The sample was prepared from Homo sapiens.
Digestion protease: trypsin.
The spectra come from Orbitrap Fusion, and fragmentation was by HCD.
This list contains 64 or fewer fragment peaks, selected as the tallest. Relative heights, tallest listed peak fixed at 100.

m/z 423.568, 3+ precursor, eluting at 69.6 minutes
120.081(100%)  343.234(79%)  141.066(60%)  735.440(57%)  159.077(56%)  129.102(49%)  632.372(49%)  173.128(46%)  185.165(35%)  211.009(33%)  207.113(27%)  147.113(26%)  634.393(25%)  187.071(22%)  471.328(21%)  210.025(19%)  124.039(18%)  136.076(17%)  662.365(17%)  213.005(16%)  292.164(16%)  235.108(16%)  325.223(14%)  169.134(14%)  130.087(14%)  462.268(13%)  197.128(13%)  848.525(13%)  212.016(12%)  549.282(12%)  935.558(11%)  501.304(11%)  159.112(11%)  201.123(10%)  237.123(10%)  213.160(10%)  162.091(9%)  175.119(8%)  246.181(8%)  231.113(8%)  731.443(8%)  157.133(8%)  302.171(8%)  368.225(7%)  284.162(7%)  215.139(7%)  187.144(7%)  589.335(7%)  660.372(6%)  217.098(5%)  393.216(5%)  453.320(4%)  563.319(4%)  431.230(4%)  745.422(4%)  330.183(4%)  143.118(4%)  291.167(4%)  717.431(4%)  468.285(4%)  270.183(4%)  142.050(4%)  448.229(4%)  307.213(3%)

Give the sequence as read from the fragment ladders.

Neutral precursor mass: 1267.682 Da, from m/z 423.568 at charge 3+.

y ladder as read from the C-terminus, with water plus a proton (19.018) as the base:
y1 147.113: +128.095 = K
y2 246.181: +99.068 = V
y3 343.234: +97.053 = P
y4 471.328: +128.094 = K
y5 634.393: +163.065 = Y
y6 735.440: +101.047 = T
y7 848.525: +113.085 = L/I
y8 935.558: +87.033 = S
Final y -> MH+: 333.13 = a gap, perhaps F + W, or M(+15.99) + W

From these steps alone: [gap 333.13]SLTYKPVK. Leu and Ile weigh the same, so both are written L.

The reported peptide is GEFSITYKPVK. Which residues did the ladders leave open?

333.13 Da is GEF, whose residues add up to 333.132.
Whole peptide: calculated 1267.681 Da, measured 1267.682.

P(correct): 99%
Ion assignments:
147.113 y1
246.181 y2
343.234 y3
471.328 y4
634.393 y5
735.440 y6
368.225 y6 2+
848.525 y7
935.558 y8
468.285 y8 2+
187.071 b2
129.102 y1-H2O
130.087 y1-NH3
325.223 y3-H2O
453.320 y4-H2O
717.431 y6-H2O
159.077 a2
169.134 int PV-CO
173.128 int SI-CO
187.144 int IT-CO
197.128 int PV
201.123 int SI
207.113 int FS-CO
215.139 int IT
217.098 int FS-H2O
235.108 int FS
284.162 int SIT-H2O
292.164 int YK
302.171 int SIT
393.216 int TYK
120.081 F immonium
136.076 Y immonium